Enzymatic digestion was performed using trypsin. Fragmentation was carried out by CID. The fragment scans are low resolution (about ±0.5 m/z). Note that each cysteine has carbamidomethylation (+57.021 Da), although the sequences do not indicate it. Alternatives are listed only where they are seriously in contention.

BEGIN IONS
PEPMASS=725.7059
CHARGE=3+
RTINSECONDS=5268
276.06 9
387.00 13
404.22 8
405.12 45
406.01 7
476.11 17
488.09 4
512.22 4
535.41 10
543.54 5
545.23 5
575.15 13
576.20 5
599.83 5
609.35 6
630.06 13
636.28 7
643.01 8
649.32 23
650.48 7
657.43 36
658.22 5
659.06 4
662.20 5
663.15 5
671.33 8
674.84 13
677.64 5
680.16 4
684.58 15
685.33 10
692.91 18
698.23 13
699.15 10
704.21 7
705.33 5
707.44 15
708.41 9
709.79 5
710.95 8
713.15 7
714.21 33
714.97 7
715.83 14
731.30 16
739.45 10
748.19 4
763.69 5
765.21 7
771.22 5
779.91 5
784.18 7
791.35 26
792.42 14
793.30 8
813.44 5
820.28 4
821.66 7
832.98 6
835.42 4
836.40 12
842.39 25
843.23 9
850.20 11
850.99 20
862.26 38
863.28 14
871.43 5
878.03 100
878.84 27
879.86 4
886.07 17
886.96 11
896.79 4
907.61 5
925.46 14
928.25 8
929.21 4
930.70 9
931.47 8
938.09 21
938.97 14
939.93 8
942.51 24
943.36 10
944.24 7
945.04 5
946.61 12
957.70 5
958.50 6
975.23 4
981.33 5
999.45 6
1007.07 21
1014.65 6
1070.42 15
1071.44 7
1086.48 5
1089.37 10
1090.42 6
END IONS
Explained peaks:
276.06: y2 +EK
405.12: y3 +E
476.11: y4 +A
575.15: y5 +V
704.21: y6 +E
791.35: y7 +S
862.26: y8 +A
1089.37: y10 +NI
545.23: y10++
609.35: y12++ +GA
739.45: y14++ +LM(ox)
946.61: y18++
512.22: b5
698.23: b7 +SV
958.50: b9 +LM(ox)
1086.48: b11 +GA
657.43: b13++ +NI
692.91: b14++ +A
886.07: b18++
406.01: y3 isotope
576.20: y5 isotope
792.42: y7 isotope
863.28: y8 isotope
1090.42: y10 isotope
Proposed peptides: {"LGIPMSVLM(ox)GANIASEVAEEK": "65%", "LGIPM(ox)SVLMGANIASEVAEEK": "35%"}
The peaks do not settle the modification site.
Observed mass: 2174.096 Da